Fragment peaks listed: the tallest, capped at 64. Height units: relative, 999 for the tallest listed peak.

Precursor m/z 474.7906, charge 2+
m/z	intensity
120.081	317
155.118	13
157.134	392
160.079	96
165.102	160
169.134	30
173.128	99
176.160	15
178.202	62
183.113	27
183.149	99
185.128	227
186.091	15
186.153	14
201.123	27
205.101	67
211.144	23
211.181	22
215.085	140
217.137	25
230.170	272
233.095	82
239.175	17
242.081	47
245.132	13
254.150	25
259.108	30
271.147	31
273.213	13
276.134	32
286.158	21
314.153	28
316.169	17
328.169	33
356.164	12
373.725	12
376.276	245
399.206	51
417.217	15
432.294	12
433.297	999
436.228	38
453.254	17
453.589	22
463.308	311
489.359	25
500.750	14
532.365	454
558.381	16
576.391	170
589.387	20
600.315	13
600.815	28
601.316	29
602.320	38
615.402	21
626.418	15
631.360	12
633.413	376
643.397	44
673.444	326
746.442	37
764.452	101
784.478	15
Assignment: ALMTVGK(tmt)
Estimated confidence: 98%
Modified residues: a TMT 6/10/11-plex tag on K7 | Theoretical neutral mass: 947.5677 Da | Precursor mass error: -1.1 ppm | Share of listed intensity explained: 61% | Protein's organism: Mus musculus | Residues the ladder does not order: A1-L2
Annotation: y1 (376.276); y2 (433.297); y3 (532.365); y4 (633.413); y5 (764.452); b2 (185.128); b3 (316.169); b4 (417.217); y4-H2O (615.402); y5-H2O (746.442); y5-H2O++ (373.725); b4-H2O (399.206); a2 (157.134); TV-CO internal (173.128); TV-H2O internal (183.113); TV internal (201.123); MT-CO internal (205.101); MT-H2O internal (215.085); LM-CO internal (217.137); MT internal (233.095); LM internal (245.132); cleaved tag (230.170)

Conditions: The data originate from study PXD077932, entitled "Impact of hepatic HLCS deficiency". Sample from Mus musculus. Recorded for this sample: run type: fraction series; material: liver; genotype: Hlcs floxed; time: 24 h fasted; tmt mix: eGFP-injected control and iCre-injected Hlcs liver knockout; fraction: 2. Peptides were generated by digestion with trypsin. Setup: Orbitrap Fusion Lumos, HCD.